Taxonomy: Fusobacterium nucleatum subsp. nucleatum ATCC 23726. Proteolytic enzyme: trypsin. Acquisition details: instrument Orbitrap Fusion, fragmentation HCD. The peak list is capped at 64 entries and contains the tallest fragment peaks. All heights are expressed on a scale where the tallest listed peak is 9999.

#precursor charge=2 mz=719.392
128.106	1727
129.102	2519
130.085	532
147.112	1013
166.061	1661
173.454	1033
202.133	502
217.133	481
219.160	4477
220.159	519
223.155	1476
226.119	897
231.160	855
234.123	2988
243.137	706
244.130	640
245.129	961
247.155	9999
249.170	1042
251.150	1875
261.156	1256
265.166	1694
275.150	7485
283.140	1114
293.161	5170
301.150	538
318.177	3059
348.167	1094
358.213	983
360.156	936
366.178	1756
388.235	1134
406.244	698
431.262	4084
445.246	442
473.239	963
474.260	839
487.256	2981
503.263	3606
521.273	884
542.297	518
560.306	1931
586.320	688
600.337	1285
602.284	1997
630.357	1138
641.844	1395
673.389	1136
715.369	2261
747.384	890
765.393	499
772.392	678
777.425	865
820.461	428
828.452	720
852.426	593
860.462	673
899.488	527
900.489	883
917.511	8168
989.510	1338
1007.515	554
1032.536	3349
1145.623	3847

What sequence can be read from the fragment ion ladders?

The 2+ precursor at m/z 719.392 corresponds to a neutral mass of 1436.769 Da.

y ions read from the C-terminal end; the starting point is water plus a proton (19.018):
y1 147.112: +128.094 = K
y2 261.156: +114.044 = N
y3 318.177: +57.021 = G
y4 431.262: +113.085 = L/I
y5 560.306: +129.044 = E
y6 673.389: +113.083 = L/I
y7 820.461: +147.072 = F
y8 917.511: +97.050 = P
y9 1032.536: +115.025 = D
y10 1145.623: +113.087 = L/I
MH+ minus the last y ion: 292.15 = residues left unassigned

b ladder, starting at 1.007 for a proton, read from the N-terminus:
b ion 293.161: +292.154 = residues left unassigned
b ion 406.244: +113.083 = L/I
b ion 521.273: +115.029 = D
b ion 765.393: +244.120 = maybe F + P, or L/I + M; order not shown
b ion 1007.515: +242.122 = maybe E + L/I, or K + N; order not shown

These singly charged ions give only part of the sequence: [292.154 Da]LDPFLELGNK. Leu and Ile weigh the same, so both are written L.

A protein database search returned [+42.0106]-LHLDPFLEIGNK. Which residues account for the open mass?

- [+42.0106]-LH: calculated 292.154, observed 292.154
Its calculated mass is 1436.766 Da, and the precursor gives 1436.769.

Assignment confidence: fairly confident
Labelled peaks:
147.112,y1+
261.156,y2+
318.177,y3+
431.262,y4+
560.306,y5+
673.389,y6+
820.461,y7+
917.511,y8+
1032.536,y9+
1145.623,y10+
641.844,y11++
293.161,b2+
406.244,b3+
521.273,b4+
765.393,b6+
1007.515,b8+
129.102,y1-H2O+
130.085,y1-NH3+
244.130,y2-NH3+
301.150,y3-NH3+
542.297,y5-H2O+
900.489,y8-NH3+
275.150,b2-H2O+
388.235,b3-H2O+
503.263,b4-H2O+
747.384,b6-H2O+
860.462,b7-H2O+
989.510,b8-H2O+
128.106,a1+
265.166,a2+
217.133,int PF-CO
223.155,int HL-CO
245.129,int PF
251.150,int HL
358.213,int PFL
360.156,int DPF
366.178,int HLD
473.239,int LDPF
487.256,int PFLE
600.337,int PFLEI